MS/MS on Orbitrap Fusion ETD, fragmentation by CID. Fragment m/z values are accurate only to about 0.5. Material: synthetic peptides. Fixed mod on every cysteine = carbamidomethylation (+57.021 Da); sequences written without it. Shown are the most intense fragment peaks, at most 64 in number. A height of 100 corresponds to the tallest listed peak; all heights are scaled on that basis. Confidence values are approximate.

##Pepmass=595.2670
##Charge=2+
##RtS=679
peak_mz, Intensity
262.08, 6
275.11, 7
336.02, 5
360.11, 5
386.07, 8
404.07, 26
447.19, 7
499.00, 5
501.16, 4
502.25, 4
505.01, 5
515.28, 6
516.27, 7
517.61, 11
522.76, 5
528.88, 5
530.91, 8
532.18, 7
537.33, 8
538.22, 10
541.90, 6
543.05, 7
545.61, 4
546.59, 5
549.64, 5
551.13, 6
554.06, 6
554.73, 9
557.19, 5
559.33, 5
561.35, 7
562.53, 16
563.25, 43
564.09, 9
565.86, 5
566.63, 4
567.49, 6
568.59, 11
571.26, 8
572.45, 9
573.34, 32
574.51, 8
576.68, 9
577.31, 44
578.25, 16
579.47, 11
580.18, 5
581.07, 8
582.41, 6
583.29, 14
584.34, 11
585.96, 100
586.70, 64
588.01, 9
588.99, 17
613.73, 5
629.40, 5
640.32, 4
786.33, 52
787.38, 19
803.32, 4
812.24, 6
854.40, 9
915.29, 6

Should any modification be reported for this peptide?
Yep: acetylation on the N-terminus.

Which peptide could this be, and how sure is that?
[+42.0106]-MTEPQNSQGR 0.99

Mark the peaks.
y3 +QGR = 360.11; y4 +S = 447.19; y5 +N = 561.35; y7 +PQ = 786.33; y8 +E = 915.29; b2 +[+42.0106]-MT = 275.11; b3 +E = 404.07; b4 +P = 501.16; b5 +Q = 629.40; b3-H2O = 386.07; b7-H2O = 812.24; precursor-H2O^2 = 585.96; y7 M+1 = 787.38

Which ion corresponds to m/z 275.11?
The identity of the m/z 275.11 peak is b2: the first 2 residues (MT), charge 1+.

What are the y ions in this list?
y3, y4, y5, y7 and y8.

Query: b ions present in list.
b2, b3, b4 and b5.

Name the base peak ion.
The peak at m/z 585.96 is assigned to precursor-H2O^2, which represents the whole peptide after loss of water.